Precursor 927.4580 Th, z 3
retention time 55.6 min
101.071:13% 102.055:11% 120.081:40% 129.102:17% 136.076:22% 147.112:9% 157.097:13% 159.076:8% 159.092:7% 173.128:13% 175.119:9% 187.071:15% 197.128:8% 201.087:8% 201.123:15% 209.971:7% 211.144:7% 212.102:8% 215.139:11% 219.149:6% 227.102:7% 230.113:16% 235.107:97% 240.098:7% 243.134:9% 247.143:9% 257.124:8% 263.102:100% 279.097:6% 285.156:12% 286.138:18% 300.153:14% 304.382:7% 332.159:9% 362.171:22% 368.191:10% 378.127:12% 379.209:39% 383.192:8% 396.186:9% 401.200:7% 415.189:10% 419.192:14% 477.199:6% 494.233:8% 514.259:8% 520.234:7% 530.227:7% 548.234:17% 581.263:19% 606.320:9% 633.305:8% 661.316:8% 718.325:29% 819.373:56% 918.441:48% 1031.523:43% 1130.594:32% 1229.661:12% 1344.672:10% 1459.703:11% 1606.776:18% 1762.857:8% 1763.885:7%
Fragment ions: y1 +R (175.119) | y3 +FG (379.209) | y4 +D (494.233) | y5 +S (581.263) | y6 +H (718.325) | y7 +T (819.373) | y8 +V (918.441) | y9 +I (1031.523) | y10 +V (1130.594) | y11 +V (1229.661) | y13 +DD (1459.703) | y14 +F (1606.776) | y16 +GV (1762.857) | b2 +DF (263.102) | b3 +V (362.171) | b4 +G (419.192) | b5 +E (548.234) | b6 +L (661.316) | b5-H2O (530.227) | a2 (235.107) | int VG-CO (129.102) | int VG (157.097) | int GE-CO (159.076) | int VT-CO (173.128) | int GE (187.071) | int LT-H2O (197.128) | int VT (201.123) | int TQ-H2O (212.102) | int LT (215.139) | int FV-CO (219.149) | int TQ (230.113) | int EL (243.134) | int FV (247.143) | int QQ (257.124) | int QGV (285.156) | int VGE (286.138) | int GEL (300.153) | int FDD (378.127) | int GELT (401.200) | int TQQG (415.189) | int VFDD (477.199) | immonium Q (101.071) | immonium E (102.055) | immonium F (120.081)
Best match: DFVGELTQQGVFDDVVIVTHSDFGR [99%]
Modifications: none; Calculated monoisotopic mass: 2779.3453 Da; Intensity explained: 84%; Backbone bonds with an ion: 18 of 24; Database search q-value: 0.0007; Neutral mass: 2779.352 Da

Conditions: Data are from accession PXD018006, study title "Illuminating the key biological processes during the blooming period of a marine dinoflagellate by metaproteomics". Sample from Prorocentrum donghaiense. The sample: material: cells (field phytoplankton); setting: coastal sea, dinoflagellate bloom area; extract: tryptic peptides, high-pH reversed-phase fraction. Proteolysis was carried out with trypsin. Fragmentation: HCD; instrument: Q Exactive HF.